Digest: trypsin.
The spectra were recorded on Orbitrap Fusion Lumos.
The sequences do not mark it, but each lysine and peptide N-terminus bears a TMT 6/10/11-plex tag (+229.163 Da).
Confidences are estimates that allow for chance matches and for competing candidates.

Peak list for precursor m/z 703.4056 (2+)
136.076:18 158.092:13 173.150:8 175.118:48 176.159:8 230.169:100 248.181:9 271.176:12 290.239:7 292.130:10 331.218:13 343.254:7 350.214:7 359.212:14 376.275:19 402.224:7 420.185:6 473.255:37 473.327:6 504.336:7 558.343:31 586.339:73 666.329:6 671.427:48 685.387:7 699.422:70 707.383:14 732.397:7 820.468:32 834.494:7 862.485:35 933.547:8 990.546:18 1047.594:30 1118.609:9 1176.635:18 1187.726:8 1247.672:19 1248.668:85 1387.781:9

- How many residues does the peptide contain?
  Length: 9 residues.

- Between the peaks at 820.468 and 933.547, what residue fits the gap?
  The observed gap, 113.079, agrees with the residue mass of leucine or isoleucine (L/I), 113.084.

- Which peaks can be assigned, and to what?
  imm. Y (136.076) | y1-NH3 (158.092) | y1 (175.118) | whole tag (230.169) | y2-NH3 (271.176) | int. YQ (292.130) | a1 (331.218) | b1 (359.212) | y6-NH3^2 (402.224) | int. YQQ (420.185) | b2 (473.255) | a3 (558.343) | b3 (586.339) | a4 (671.427) | b4 (699.422) | y5 (707.383) | y6 (820.468) | a5 (834.494) | b5 (862.485) | y7 (933.547) | b6 (990.546) | y8 (1047.594) | b7 (1118.609)

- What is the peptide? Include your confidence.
  ENIIYQQLR
ID confidence: very strong

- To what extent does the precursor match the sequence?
  theoretical_mz=703.4037; error=+2.7 ppm.

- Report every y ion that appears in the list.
  y1, y5, y6, y7 and y8.

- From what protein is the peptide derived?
  Prostaglandin reductase 1 (PTGR1, A0A8C0MR59), residues 258 to 266 (other genes whose proteins hold it: 1).

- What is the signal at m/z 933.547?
  m/z 933.547, ion y7, the last 7 residues (IIYQQLR), charge 1+.